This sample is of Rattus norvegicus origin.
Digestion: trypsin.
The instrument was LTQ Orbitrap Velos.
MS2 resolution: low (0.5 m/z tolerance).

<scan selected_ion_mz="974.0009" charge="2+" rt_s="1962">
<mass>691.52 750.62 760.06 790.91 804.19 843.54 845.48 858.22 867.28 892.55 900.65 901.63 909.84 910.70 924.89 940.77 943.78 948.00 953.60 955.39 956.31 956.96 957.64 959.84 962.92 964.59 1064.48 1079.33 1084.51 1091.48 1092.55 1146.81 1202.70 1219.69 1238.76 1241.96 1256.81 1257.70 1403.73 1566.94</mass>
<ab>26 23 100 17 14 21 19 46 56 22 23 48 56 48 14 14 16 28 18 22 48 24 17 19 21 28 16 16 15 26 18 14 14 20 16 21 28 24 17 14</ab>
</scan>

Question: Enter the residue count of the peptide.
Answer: 16 residues.

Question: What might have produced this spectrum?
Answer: LTVDGLEKERDFYFSK
Conf.: 0.99
Other candidates: -

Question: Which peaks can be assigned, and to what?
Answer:
y5	691.52
y12²⁺	760.06
y14²⁺	867.28
y8	1091.48
y8 13C	1092.55
y9-NH3	1202.70
y9	1219.69
b11-H2O	1238.76
b11	1256.81
b11 13C	1257.70
b12	1403.73
b13	1566.94

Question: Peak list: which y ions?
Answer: y5, y8, y9, y12 and y14.

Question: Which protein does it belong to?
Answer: Microtubule-associated protein RP/EB family member 3 (Mapre3, Q5XIT1), residues 214 to 229.